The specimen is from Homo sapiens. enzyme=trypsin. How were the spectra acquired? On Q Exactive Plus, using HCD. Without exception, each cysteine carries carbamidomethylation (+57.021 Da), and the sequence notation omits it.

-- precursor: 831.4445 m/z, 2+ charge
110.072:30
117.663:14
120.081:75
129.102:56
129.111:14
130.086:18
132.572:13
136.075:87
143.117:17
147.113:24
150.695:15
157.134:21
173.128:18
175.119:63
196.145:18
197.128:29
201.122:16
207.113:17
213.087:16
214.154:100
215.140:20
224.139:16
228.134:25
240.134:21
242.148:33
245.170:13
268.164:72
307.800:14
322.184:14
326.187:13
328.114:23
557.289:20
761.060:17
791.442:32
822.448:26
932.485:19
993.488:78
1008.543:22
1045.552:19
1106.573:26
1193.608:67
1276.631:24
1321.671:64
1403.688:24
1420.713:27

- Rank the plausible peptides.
  * QIVQSISDLNEIFR 99%

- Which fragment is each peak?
  120.081  imm. F
129.111  imm. R
173.128  int. SI-CO
175.119  y1
201.122  int. SI
214.154  a2
224.139  b2-H2O
228.134  int. VQ
242.148  b2
322.184  y2
791.442  y6
822.448  precursor-H2O++
993.488  y8
1106.573  y9
1193.608  y10
1321.671  y11
1403.688  y12-NH3
1420.713  y12

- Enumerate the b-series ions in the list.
  b2.

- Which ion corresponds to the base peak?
  m/z 214.154, ion a2, the first 2 residues (QI), charge 1+, minus CO.

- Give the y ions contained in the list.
  y1, y2, y6, y8, y9, y10, y11 and y12.

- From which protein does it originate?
  Syntaxin-16 (STX16, O14662), residues 242 to 255.